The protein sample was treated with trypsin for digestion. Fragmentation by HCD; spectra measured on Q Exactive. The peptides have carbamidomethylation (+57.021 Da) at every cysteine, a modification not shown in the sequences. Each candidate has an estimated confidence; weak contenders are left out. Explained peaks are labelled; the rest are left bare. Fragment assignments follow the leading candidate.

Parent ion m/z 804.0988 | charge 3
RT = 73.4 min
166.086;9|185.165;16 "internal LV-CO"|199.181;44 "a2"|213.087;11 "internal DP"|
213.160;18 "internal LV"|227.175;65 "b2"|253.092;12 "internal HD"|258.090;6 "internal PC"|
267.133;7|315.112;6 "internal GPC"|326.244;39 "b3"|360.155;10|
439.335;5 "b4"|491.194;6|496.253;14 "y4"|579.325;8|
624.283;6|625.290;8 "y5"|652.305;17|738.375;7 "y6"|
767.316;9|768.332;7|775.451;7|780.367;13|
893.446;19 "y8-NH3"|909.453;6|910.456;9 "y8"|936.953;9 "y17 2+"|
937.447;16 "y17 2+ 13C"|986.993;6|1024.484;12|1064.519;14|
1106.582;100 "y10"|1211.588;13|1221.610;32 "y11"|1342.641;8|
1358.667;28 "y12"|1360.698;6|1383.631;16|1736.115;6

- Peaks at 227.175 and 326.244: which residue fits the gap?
  For a gap of 99.069, the match is valine (V), with residue mass 99.068.

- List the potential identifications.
  #1 LLVIVGPCSIHDPVTAIEYASR 0.99

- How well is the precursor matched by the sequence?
  Calc. m/z 804.0981, error +0.8 ppm.

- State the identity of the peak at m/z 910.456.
  Assignment for m/z 910.456: y8, i.e. the last 8 residues (TAIEYASR), charge 1+.

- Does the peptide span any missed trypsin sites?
  There are none.